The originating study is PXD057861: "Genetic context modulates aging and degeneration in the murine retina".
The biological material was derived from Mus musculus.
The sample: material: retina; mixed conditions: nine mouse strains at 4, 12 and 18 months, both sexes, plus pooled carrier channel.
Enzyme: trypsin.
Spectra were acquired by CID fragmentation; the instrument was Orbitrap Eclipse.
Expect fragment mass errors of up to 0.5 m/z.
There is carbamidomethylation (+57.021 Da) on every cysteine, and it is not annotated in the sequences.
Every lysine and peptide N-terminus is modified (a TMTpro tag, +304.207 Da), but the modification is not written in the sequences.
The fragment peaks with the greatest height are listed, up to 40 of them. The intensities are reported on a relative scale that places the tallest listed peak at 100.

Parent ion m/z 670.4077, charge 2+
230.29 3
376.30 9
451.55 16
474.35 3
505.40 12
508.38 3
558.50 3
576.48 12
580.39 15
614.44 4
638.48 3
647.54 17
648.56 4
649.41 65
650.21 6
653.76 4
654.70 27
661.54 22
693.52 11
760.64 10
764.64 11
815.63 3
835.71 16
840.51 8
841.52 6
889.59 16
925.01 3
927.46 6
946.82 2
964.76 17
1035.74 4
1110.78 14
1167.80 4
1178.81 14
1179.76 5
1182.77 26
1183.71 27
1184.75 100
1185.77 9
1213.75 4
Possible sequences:
1) AEAALEK, 0.99
Modified residues: only the fixed ones; Formula: C47[13C]14H104N10[15N]4O18; Calculated monoisotopic mass: 1338.8004 Da; Backbone bonds with an ion: 6 of 6; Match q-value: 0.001; Protein: Rootletin (Crocc, Q8CJ40); Species: Mus musculus; Precursor neutral mass: 1338.801 Da
Matched peaks:
451.55: y1
580.39: y2
693.52: y3
764.64: y4
835.71: y5
964.76: y6
376.30: b1
505.40: b2
576.48: b3
647.54: b4
760.64: b5
889.59: b6
946.82: y6-H2O
558.50: b3-H2O
661.54: prec-H2O(2+)
648.56: b4 isotope